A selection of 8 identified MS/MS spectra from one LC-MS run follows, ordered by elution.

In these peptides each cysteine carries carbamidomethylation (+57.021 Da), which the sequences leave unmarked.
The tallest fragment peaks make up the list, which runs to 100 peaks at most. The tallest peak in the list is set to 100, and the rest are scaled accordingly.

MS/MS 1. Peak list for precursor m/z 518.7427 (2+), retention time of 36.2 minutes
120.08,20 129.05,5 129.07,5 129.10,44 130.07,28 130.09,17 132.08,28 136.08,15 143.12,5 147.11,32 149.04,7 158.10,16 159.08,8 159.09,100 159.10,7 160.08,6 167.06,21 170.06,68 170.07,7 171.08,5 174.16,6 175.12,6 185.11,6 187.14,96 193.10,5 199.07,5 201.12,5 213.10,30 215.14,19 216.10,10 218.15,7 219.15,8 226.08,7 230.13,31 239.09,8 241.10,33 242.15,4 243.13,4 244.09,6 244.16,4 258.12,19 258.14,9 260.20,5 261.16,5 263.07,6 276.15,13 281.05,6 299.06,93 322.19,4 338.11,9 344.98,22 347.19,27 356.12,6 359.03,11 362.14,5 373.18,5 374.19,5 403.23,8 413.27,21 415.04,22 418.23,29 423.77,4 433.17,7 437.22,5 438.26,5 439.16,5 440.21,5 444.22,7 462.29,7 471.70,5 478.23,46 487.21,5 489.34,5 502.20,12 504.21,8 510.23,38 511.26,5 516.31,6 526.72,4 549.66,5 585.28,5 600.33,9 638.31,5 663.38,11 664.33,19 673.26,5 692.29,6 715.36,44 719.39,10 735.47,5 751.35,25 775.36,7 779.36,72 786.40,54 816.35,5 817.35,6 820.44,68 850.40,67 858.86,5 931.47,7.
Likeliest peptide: WADM[Oxidation]VAAEK
Assignment confidence: 0.99
Alternatives: -
Peak assignments:
| m/z | ion |
|---|---|
| 129.10 | y1-H2O |
| 130.09 | y1-NH3 |
| 147.11 | y1 |
| 159.09 | Imm-W |
| 230.13 | a2 |
| 242.15 | int. VAA |
| 258.12 | b2 |
| 258.14 | y2-H2O |
| 276.15 | y2 |
| 347.19 | y3 |
| 362.14 | int. DM[Oxidation]V |
| 418.23 | y4 |
| 433.17 | int. ADM[Oxidation]V |
| 510.23 | precursor-NH3++ |
| 600.33 | y6-CH4SO |
| 664.33 | y6 |
| 715.36 | y7-CH4SO |
| 779.36 | y7 |
| 786.40 | y8-CH4SO |
| 850.40 | y8 |

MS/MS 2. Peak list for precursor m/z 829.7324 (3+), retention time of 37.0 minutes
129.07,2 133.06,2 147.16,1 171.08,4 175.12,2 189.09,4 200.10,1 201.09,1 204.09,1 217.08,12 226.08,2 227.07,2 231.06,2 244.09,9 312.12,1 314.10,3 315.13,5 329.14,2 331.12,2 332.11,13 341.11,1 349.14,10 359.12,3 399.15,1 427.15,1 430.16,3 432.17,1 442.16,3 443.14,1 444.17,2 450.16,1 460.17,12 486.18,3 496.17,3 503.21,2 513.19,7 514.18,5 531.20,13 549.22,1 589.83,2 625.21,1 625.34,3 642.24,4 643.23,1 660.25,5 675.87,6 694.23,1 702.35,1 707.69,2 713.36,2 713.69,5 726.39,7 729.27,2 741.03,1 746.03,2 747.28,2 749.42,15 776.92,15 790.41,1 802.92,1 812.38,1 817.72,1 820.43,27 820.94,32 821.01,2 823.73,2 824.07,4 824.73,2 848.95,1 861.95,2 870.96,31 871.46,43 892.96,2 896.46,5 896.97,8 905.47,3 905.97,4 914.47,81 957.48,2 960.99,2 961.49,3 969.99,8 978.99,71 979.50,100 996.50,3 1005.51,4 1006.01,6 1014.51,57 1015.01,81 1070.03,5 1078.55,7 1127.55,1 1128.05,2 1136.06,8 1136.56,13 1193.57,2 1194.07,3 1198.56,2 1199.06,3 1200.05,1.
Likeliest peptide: TDDQAESTSTTTATTSATSRVTVR
Assignment confidence: 0.99
Alternatives: -
Peak assignments:
| m/z | ion |
|---|---|
| 175.12 | y1 |
| 189.09 | a2 |
| 200.10 | int. QA |
| 201.09 | int. AE |
| 217.08 | b2 |
| 231.06 | int. DD |
| 244.09 | int. DQ |
| 314.10 | b3-H2O |
| 315.13 | int. DQA |
| 329.14 | int. QAE |
| 332.11 | b3 |
| 359.12 | int. DDQ |
| 430.16 | int. DDQA |
| 432.17 | a4 |
| 442.16 | b4-H2O |
| 443.14 | b4-NH3 |
| 444.17 | int. DQAE |
| 460.17 | b4 |
| 503.21 | a5 |
| 513.19 | b5-H2O |
| 514.18 | b5-NH3 |
| 531.20 | b5 |
| 589.83 | y11++ |
| 625.34 | y12++ |
| 642.24 | b6-H2O |
| 660.25 | b6 |
| 675.87 | y13++ |
| 726.39 | y14++ |
| 729.27 | b7-H2O |
| 747.28 | b7 |
| 776.92 | y15++ |
| 820.43 | y16++ |
| 820.94 | y16++ iso1 |
| 823.73 | precursor-H2O+++ |
| 824.07 | precursor-H2O+++ iso1 |
| 861.95 | y17-H2O++ |
| 870.96 | y17++ |
| 871.46 | y17++ iso1 |
| 905.47 | y18-H2O++ |
| 905.97 | y18-H2O++ iso1 |
| 914.47 | y18++ |
| 969.99 | y19-H2O++ |
| 978.99 | y19++ |
| 979.50 | y19++ iso1 |
| 1005.51 | y20-H2O++ |
| 1006.01 | y20-NH3++ |
| 1014.51 | y20++ |
| 1015.01 | y20++ iso1 |
| 1070.03 | y21-NH3++ |
| 1078.55 | y21++ |
| 1127.55 | y22-NH3++ |
| 1128.05 | y22-NH3++ iso1 |
| 1136.06 | y22++ |
| 1136.56 | y22++ iso1 |
| 1193.57 | y23++ |
| 1194.07 | y23++ iso1 |

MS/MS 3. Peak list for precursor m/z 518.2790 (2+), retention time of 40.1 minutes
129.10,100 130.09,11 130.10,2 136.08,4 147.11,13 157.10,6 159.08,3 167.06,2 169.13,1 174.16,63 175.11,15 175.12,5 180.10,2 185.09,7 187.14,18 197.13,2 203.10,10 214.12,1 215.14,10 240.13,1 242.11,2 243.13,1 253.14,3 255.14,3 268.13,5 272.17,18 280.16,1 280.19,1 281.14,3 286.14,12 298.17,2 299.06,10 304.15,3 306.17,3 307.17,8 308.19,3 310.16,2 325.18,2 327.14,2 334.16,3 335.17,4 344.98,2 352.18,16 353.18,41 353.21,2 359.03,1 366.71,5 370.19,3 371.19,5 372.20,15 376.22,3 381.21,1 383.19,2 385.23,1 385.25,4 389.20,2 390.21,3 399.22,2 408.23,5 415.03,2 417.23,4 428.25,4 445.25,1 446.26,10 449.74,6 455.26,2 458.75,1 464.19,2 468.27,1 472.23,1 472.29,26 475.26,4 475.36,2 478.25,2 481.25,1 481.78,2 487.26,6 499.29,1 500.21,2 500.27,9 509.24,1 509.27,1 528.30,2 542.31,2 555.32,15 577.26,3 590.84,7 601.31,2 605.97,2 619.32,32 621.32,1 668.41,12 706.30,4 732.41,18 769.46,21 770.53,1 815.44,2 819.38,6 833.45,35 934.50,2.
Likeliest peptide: TTTLM[Oxidation]SLPR
Assignment confidence: 0.99
Alternatives: -
Peak assignments:
| m/z | ion |
|---|---|
| 175.11 | a2 |
| 175.12 | y1 |
| 185.09 | b2-H2O |
| 203.10 | b2 |
| 255.14 | y2-NH3 |
| 272.17 | y2 |
| 280.16 | int. SLP-H2O |
| 286.14 | b3-H2O |
| 298.17 | int. SLP |
| 304.15 | b3 |
| 310.16 | y5++ |
| 366.71 | y6++ |
| 385.25 | y3 |
| 399.22 | b4-H2O |
| 408.23 | y7-H2O++ |
| 417.23 | b4 |
| 455.26 | y4-NH3 |
| 458.75 | y8-H2O++ |
| 472.29 | y4 |
| 509.27 | precursor-H2O++ |
| 555.32 | y5-CH4SO |
| 601.31 | y5-H2O |
| 619.32 | y5 |
| 668.41 | y6-CH4SO |
| 732.41 | y6 |
| 769.46 | y7-CH4SO |
| 815.44 | y7-H2O |
| 833.45 | y7 |
| 934.50 | y8 |

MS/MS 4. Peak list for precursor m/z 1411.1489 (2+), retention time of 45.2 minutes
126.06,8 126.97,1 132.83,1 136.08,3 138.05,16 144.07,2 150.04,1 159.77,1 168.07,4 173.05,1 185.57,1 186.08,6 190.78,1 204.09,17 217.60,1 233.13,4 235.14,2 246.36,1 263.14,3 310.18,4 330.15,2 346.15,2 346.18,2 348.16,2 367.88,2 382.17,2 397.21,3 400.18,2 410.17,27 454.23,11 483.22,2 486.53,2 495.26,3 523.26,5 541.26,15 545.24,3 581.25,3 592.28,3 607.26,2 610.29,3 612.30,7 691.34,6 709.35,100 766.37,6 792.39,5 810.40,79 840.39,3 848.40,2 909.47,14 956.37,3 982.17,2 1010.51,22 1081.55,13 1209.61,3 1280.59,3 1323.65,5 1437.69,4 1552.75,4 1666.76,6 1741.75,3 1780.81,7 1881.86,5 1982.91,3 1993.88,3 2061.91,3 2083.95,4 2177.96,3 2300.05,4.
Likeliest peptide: YVM[Oxidation]ISQTTTNDNNNQATVTPASGSYK
Assignment confidence: 0.99
Alternatives: -
Peak assignments:
| m/z | ion |
|---|---|
| 136.08 | Imm-Y |
| 235.14 | a2 |
| 263.14 | b2 |
| 310.18 | y2 |
| 330.15 | int. M[Oxidation]IS-H2O |
| 346.18 | b3-CH4SO |
| 348.16 | int. M[Oxidation]IS |
| 397.21 | y3 |
| 400.18 | int. PASGS |
| 410.17 | b3 |
| 454.23 | y4 |
| 495.26 | a4 |
| 523.26 | b4 |
| 541.26 | y5 |
| 592.28 | b5-H2O |
| 610.29 | b5 |
| 612.30 | y6 |
| 691.34 | y7-H2O |
| 709.35 | y7 |
| 792.39 | y8-H2O |
| 810.40 | y8 |
| 909.47 | y9 |
| 1010.51 | y10 |
| 1081.55 | y11 |
| 1209.61 | y12 |
| 1323.65 | y13 |
| 1437.69 | y14 |
| 1666.76 | y16 |
| 1780.81 | y17 |
| 1881.86 | y18 |
| 1982.91 | y19 |
| 1993.88 | b18-H2O |
| 2083.95 | y20 |

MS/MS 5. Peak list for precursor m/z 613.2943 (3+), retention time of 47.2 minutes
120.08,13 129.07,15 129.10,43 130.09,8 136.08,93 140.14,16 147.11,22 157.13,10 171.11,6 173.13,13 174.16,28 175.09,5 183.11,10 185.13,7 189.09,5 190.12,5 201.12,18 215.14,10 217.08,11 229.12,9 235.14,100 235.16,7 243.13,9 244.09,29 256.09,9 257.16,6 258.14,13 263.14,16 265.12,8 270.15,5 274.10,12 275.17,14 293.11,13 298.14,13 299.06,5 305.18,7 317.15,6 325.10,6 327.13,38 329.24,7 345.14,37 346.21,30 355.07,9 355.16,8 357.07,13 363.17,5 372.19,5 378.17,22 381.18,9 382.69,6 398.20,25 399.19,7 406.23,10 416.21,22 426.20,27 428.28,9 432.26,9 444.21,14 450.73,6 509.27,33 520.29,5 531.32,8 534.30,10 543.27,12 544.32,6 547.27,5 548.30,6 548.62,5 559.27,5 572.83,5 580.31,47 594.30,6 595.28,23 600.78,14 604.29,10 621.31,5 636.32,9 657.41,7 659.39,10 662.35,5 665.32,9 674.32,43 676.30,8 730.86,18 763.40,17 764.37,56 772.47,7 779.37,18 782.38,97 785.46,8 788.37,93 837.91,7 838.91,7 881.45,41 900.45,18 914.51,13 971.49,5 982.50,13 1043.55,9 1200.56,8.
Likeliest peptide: YVDLFDNAHTNAATGTK
Assignment confidence: 0.99
Alternatives: -
Peak assignments:
| m/z | ion |
|---|---|
| 120.08 | Imm-F |
| 129.10 | y1-H2O |
| 130.09 | y1-NH3 |
| 136.08 | Imm-Y |
| 147.11 | y1 |
| 235.14 | a2 |
| 263.14 | b2 |
| 305.18 | y3 |
| 378.17 | b3 |
| 406.23 | y4 |
| 450.73 | y9++ |
| 543.27 | y11++ |
| 548.30 | y6 |
| 600.78 | y12++ |
| 662.35 | y7 |
| 665.32 | y13-H2O++ |
| 674.32 | y13++ |
| 730.86 | y14++ |
| 763.40 | y8 |
| 779.37 | y15-H2O++ |
| 788.37 | y15++ |
| 837.91 | y16++ |
| 900.45 | y9 |
| 971.49 | y10 |
| 1200.56 | y12 |

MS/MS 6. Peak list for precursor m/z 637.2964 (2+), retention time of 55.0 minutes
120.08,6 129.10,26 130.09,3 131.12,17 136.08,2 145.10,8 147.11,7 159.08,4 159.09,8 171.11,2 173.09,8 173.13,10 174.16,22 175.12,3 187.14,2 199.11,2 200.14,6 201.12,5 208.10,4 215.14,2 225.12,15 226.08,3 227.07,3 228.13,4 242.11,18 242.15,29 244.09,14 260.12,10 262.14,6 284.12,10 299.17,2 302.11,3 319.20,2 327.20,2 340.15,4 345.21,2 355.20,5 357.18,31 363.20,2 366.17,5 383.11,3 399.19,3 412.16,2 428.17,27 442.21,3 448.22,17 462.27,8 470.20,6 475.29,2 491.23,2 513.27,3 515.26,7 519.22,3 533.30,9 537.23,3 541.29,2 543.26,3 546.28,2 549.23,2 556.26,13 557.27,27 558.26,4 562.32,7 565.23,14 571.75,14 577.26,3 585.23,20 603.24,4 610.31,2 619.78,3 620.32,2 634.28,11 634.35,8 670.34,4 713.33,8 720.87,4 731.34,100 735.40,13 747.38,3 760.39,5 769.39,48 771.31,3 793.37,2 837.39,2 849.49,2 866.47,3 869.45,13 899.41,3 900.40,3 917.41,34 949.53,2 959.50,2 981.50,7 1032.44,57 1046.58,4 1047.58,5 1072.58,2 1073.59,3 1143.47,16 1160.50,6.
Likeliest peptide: IQDWPGEWDK
Assignment confidence: 0.99
Alternatives: -
Peak assignments:
| m/z | ion |
|---|---|
| 129.10 | y1-H2O |
| 130.09 | y1-NH3 |
| 147.11 | y1 |
| 159.09 | Imm-W |
| 225.12 | b2-NH3 |
| 242.15 | b2 |
| 244.09 | int. QD |
| 262.14 | y2 |
| 284.12 | int. PGE |
| 302.11 | int. DW |
| 340.15 | b3-NH3 |
| 357.18 | b3 |
| 366.17 | y6++ |
| 448.22 | y3 |
| 470.20 | int. WPGE |
| 515.26 | a4 |
| 543.26 | b4 |
| 571.75 | y9-H2O++ |
| 577.26 | y4 |
| 585.23 | int. PGEWD |
| 634.28 | y5 |
| 713.33 | y6-H2O |
| 731.34 | y6 |
| 899.41 | y7-H2O |
| 917.41 | y7 |
| 1032.44 | y8 |
| 1143.47 | y9-NH3 |
| 1160.50 | y9 |

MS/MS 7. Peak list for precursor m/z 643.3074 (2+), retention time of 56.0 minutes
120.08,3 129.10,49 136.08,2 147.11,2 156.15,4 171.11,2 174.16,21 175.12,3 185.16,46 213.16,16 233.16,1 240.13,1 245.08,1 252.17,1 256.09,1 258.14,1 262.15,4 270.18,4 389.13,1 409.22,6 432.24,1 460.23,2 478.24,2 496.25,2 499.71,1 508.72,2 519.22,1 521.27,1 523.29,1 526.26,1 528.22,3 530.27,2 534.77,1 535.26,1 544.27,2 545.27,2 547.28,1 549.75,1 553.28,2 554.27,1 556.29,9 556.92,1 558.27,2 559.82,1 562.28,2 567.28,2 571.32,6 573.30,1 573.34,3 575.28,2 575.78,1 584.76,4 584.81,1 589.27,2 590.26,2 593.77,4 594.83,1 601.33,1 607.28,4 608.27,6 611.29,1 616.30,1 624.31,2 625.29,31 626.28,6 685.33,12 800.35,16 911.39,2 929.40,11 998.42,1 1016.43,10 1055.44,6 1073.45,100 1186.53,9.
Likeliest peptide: VLGSEDEFFSR
Assignment confidence: 0.99
Alternatives: -
Peak assignments:
| m/z | ion |
|---|---|
| 120.08 | Imm-F |
| 171.11 | int. LG |
| 175.12 | y1 |
| 185.16 | a2 |
| 213.16 | b2 |
| 240.13 | int. LGS-H2O |
| 245.08 | int. ED |
| 252.17 | b3-H2O |
| 258.14 | int. LGS |
| 262.15 | y2 |
| 270.18 | b3 |
| 389.13 | int. GSED |
| 409.22 | y3 |
| 499.71 | y8-H2O++ |
| 508.72 | y8++ |
| 528.22 | y9-H2O++ |
| 556.29 | y4 |
| 584.76 | y10-H2O++ |
| 593.77 | y10++ |
| 685.33 | y5 |
| 800.35 | y6 |
| 911.39 | y7-H2O |
| 929.40 | y7 |
| 998.42 | y8-H2O |
| 1016.43 | y8 |
| 1055.44 | y9-H2O |
| 1073.45 | y9 |
| 1186.53 | y10 |

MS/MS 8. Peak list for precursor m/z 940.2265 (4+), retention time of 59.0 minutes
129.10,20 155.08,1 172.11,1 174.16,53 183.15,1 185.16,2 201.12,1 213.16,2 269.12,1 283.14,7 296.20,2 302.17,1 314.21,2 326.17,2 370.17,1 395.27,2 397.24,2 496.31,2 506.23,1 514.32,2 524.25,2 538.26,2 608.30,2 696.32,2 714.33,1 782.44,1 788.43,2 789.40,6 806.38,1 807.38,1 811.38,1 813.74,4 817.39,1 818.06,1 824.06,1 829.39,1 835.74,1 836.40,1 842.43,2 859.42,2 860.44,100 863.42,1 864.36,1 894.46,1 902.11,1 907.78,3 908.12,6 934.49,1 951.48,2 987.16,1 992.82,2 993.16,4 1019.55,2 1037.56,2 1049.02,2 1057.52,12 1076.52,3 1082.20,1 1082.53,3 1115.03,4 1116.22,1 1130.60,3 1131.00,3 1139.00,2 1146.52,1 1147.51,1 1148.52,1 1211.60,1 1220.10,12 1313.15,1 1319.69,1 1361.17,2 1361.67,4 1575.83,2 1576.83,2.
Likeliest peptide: LVTVTPGNPGTPGQPIDPDNPDGPKYPVGTTAQDLTK
Assignment confidence: 0.90
Alternatives: -
Peak assignments:
| m/z | ion |
|---|---|
| 129.10 | y1-H2O |
| 155.08 | int. PG |
| 185.16 | a2 |
| 201.12 | int. VT |
| 213.16 | b2 |
| 269.12 | int. PGN |
| 283.14 | int. PGQ |
| 296.20 | b3-H2O |
| 302.17 | int. TVT |
| 314.21 | b3 |
| 326.17 | int. PID |
| 370.17 | int. TPGN |
| 395.27 | b4-H2O |
| 496.31 | b5-H2O |
| 514.32 | b5 |
| 524.25 | int. PGNPGT |
| 538.26 | int. PGTPGQ |
| 608.30 | int. PGQPID |
| 782.44 | b8 |
| 813.74 | y23+++ |
| 860.44 | y8-NH3 |
| 894.46 | y17++ |
| 907.78 | y26+++ |
| 908.12 | y26+++ iso1 |
| 934.49 | y9 |
| 951.48 | y18++ |
| 992.82 | y29+++ |
| 993.16 | y29+++ iso1 |
| 1019.55 | b11-H2O |
| 1037.56 | b11 |
| 1049.02 | y20-NH3++ |
| 1057.52 | y20++ |
| 1082.20 | y32+++ |
| 1082.53 | y32+++ iso1 |
| 1115.03 | y21++ |
| 1130.60 | y11 |
| 1211.60 | y23-NH3++ |
| 1220.10 | y23++ |
| 1319.69 | b14 |
| 1361.17 | y26++ |
| 1361.67 | y26++ iso1 |
| 1575.83 | y15 |
| 1576.83 | y15 iso1 |

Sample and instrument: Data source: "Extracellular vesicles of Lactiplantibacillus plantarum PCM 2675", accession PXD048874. Proteins carried in extracellular vesicles of the probiotic Lactiplantibacillus plantarum PCM 2675 were identified by shotgun proteomics. Vesicles were isolated from cells grown on MRS agar, and two biological replicates were analysed; there is no comparison group in this dataset. Protease: trypsin. Note that the instrument was Q Exactive HF.